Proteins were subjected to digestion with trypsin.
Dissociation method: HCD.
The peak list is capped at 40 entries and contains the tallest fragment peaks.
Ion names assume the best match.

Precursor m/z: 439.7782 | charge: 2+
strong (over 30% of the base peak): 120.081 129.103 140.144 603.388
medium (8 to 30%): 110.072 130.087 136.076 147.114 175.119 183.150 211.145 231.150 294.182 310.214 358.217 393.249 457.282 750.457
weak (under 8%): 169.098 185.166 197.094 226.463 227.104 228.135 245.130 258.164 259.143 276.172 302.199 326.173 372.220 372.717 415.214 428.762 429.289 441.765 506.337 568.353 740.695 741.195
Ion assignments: 147.114 [y1]; 294.182 [y2]; 393.249 [y3]; 506.337 [y4]; 603.388 [y5]; 302.199 [y5++]; 750.457 [y6]; 276.172 [b2]; 129.103 [y1-H2O]; 130.087 [y1-NH3]; 258.164 [b2-H2O]; 259.143 [b2-NH3]; 568.353 [b5-NH3]; 358.217 [b6-NH3++]; 310.214 [int(PLV)]; 457.282 [int(FPLV)]; 120.081 [Imm-F]
Candidate: KFPLVFK 0.99
Mods: none
Molecular formula: C46H71N9O8
Calculated monoisotopic mass: 877.5426 Da
Precursor mass error: -0.8 ppm
Bond coverage: 6 of 6
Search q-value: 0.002
Measured neutral mass: 877.542 Da
Specificity: one end was not made by the enzyme